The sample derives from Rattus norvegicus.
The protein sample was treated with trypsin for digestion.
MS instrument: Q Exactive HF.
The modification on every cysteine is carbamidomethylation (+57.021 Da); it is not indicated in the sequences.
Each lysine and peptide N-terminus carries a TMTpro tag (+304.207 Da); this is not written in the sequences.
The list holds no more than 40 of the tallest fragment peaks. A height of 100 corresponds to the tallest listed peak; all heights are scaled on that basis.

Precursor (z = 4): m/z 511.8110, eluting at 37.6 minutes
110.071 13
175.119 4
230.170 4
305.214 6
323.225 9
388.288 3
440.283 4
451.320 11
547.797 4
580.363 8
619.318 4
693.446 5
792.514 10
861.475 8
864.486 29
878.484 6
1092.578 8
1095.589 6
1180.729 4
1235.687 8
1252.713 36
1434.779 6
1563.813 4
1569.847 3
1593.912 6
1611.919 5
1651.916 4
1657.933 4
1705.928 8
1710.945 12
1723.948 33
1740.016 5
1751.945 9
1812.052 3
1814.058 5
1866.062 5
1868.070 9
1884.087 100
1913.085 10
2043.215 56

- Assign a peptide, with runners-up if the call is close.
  {"RDEKDVLEK": 0.99}

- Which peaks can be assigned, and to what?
  cleaved tag = 305.214 | y1 = 451.320 | y2 = 580.363 | y3 = 693.446 | y4 = 792.514 | b5-NH3 = 1235.687 | b5 = 1252.713 | b8 = 1593.912

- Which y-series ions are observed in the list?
  y1, y2, y3 and y4.

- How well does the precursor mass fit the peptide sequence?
  Computed m/z 511.8109, giving +0.1 ppm error.

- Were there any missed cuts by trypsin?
  2 in total, after R1 and K4.

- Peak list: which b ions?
  b5 and b8.